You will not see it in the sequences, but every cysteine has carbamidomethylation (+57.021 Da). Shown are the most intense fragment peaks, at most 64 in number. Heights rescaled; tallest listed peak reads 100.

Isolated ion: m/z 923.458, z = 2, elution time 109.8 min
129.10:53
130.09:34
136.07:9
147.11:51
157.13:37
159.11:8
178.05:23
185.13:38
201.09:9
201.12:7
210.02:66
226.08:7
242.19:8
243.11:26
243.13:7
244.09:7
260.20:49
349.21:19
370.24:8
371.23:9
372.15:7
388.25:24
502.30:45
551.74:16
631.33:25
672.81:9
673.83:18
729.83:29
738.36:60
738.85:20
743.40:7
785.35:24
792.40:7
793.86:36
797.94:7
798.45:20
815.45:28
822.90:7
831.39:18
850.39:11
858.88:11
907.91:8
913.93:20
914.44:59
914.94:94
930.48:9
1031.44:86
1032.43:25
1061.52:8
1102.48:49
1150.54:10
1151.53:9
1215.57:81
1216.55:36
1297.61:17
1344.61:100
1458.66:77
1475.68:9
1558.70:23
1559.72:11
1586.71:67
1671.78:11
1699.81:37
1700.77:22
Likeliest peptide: ALADEERMDALENQLK
P(correct): 0.99
Also possible: -
Mods: none
Elemental formula: C76H128N22O29S
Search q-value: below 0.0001
Neutral mass: 1844.901 Da
Residues the ladder does not order: A1-L2, A3-D4, E6-R7
Marked peaks:
129.10:53 = y1-H2O
130.09:34 = y1-NH3
136.07:9 = none
147.11:51 = y1
157.13:37 = a2
159.11:8 = none
178.05:23 = none
185.13:38 = b2
201.09:9 = none
201.12:7 = none
210.02:66 = none
226.08:7 = int(EN-H2O)
242.19:8 = y2-H2O
243.11:26 = int(NQ)
243.13:7 = none
244.09:7 = int(EN)
260.20:49 = y2
349.21:19 = none
370.24:8 = y3-H2O
371.23:9 = y3-NH3
372.15:7 = int(ENQ)
388.25:24 = y3
502.30:45 = y4
551.74:16 = b10^2
631.33:25 = y5
672.81:9 = b12^2
673.83:18 = y11^2
729.83:29 = b13^2
738.36:60 = y12^2
738.85:20 = none
743.40:7 = none
785.35:24 = b14-NH3^2
792.40:7 = none
793.86:36 = b14^2
797.94:7 = none
798.45:20 = none
815.45:28 = y7
822.90:7 = y14-NH3^2
831.39:18 = y14^2
850.39:11 = b15^2
858.88:11 = none
907.91:8 = none
913.93:20 = none
914.44:59 = precursor-H2O^2
914.94:94 = precursor-NH3^2
930.48:9 = y8
1031.44:86 = b9
1032.43:25 = none
1061.52:8 = y9
1102.48:49 = b10
1150.54:10 = none
1151.53:9 = none
1215.57:81 = b11
1216.55:36 = none
1297.61:17 = none
1344.61:100 = b12
1458.66:77 = b13
1475.68:9 = none
1558.70:23 = none
1559.72:11 = none
1586.71:67 = b14
1671.78:11 = none
1699.81:37 = b15
1700.77:22 = none

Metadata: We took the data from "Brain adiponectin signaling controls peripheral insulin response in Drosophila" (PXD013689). The analysed material came from Drosophila melanogaster. Experimental condition: material: whole larvae lysate; extract: anti-Myc immunoprecipitation. Proteins were proteolysed with trypsin. Data acquired on Q Exactive.